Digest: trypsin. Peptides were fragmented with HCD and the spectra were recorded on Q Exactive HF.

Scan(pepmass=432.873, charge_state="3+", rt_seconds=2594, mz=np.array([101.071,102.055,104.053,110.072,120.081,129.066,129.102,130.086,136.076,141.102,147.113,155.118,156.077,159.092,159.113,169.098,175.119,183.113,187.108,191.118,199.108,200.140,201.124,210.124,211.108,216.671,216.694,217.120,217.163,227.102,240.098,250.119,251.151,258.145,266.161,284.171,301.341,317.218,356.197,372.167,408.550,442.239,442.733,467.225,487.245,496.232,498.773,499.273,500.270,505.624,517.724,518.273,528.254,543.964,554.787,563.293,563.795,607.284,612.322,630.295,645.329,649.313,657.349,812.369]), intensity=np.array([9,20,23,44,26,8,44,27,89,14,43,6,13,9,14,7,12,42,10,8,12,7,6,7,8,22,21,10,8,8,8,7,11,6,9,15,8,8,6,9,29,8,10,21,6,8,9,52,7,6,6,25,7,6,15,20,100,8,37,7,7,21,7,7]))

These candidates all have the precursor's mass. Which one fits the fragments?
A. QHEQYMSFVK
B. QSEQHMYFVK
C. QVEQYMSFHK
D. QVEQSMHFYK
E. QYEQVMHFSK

Pick C, QVEQYMSFHK.

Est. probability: 0.99
Fragment matches: 101.07 (a_1), 102.06 (imm. E), 104.05 (imm. M), 110.07 (imm. H), 120.08 (imm. F), 129.10 (y_1-H2O), 130.09 (y_1-NH3), 136.08 (imm. Y), 147.11 (y_1), 200.14 (a_2), 210.12 (b_2-H2O), 211.11 (b_2-NH3), 266.16 (y_2-H2O), 284.17 (y_2), 372.17 (internal SFH), 467.23 (b_4-H2O), 518.27 (y_4), 630.30 (b_5-H2O), 649.31 (y_5), 812.37 (y_6)